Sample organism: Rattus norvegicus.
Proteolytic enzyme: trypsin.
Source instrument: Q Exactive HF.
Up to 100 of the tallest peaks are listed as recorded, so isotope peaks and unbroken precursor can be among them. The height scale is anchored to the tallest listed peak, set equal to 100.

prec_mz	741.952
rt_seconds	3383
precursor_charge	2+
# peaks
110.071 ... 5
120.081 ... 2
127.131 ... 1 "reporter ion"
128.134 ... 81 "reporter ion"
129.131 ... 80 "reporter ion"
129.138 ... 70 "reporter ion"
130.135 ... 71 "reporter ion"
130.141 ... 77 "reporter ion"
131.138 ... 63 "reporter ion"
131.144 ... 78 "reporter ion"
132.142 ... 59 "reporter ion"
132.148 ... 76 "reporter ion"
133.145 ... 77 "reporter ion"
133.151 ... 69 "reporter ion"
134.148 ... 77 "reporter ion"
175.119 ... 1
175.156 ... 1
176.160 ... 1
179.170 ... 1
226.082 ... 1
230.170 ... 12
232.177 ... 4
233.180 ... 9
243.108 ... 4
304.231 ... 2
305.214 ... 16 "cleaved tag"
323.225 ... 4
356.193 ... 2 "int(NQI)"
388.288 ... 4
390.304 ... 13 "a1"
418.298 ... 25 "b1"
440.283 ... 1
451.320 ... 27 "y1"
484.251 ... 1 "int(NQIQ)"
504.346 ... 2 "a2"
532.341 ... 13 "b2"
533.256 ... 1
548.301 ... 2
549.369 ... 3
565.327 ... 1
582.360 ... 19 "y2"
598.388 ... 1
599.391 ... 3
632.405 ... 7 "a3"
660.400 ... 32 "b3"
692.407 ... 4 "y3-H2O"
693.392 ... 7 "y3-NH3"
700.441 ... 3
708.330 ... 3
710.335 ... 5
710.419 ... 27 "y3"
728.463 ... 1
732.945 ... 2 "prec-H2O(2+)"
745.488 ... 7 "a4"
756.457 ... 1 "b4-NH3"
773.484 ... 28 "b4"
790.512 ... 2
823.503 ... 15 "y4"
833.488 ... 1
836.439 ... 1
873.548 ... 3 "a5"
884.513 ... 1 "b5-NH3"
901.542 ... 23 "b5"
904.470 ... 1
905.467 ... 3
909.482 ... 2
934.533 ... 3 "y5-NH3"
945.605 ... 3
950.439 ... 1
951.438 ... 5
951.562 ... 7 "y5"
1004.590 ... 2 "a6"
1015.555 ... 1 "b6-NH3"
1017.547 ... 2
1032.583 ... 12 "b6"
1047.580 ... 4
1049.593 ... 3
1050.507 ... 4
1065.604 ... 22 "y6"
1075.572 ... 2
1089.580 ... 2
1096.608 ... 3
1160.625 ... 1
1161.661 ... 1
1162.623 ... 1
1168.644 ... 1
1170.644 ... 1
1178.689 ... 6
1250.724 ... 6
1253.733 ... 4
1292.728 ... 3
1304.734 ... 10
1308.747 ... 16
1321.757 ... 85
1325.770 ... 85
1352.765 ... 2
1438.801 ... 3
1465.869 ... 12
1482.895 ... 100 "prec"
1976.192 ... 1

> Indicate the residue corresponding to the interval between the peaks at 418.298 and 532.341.
Taking the difference yields 114.043, in agreement with asparagine (N), residue mass 114.043.

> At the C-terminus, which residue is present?
K = lysine.

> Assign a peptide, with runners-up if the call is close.
[+304.2071]-INQIQMK[+304.2071]
Confidence in the match: 99%
Close rivals: nothing close

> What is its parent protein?
Cullin-4B (Cul4b, A6JMK5), residues 881 to 887; number of other genes with the same peptide: 1.

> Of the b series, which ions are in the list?
b1, b2, b3, b4, b5 and b6.

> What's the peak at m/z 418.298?
It is b1 at m/z 418.298: the first residue (I), charge 1+.

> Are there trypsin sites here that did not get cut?
No.